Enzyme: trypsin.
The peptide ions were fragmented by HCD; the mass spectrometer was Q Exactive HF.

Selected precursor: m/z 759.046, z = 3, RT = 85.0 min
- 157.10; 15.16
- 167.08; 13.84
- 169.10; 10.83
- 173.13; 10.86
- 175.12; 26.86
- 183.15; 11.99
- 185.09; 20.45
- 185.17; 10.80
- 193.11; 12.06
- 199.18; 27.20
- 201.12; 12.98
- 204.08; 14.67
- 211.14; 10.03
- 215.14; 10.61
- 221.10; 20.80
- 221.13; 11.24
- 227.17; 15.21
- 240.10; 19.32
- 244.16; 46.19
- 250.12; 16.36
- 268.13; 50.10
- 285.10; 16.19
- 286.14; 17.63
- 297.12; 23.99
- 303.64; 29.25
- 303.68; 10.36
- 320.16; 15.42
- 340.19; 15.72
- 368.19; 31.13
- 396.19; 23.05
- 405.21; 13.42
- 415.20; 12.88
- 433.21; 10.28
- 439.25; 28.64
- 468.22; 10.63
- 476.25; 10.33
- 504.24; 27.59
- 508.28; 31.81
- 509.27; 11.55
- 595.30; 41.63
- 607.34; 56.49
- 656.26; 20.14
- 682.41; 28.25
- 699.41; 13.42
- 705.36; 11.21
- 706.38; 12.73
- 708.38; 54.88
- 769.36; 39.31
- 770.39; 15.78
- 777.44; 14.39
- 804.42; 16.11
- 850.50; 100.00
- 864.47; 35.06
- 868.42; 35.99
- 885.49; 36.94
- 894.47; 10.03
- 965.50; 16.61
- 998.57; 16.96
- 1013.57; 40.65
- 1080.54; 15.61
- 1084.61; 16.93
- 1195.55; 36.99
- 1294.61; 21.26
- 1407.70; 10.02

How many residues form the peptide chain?
The peptide has 19 residues.

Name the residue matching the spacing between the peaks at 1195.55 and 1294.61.
The gap comes to 99.06. The residue that fits is valine (V), residue mass 99.07.

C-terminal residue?
Lysine (K)

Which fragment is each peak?
894.47,y7
965.50,y8
1080.54,y9
1195.55,y10
1294.61,y11
1407.70,y12
285.10,b2
656.26,b5
769.36,b6
868.42,b7
221.10,b2-CH4SO
705.36,b6-CH4SO
804.42,b7-CH4SO

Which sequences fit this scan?
HM(+15.99)IEEIVLVDDASERDFLK, very strong, 99%

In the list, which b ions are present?
b2, b5, b6 and b7.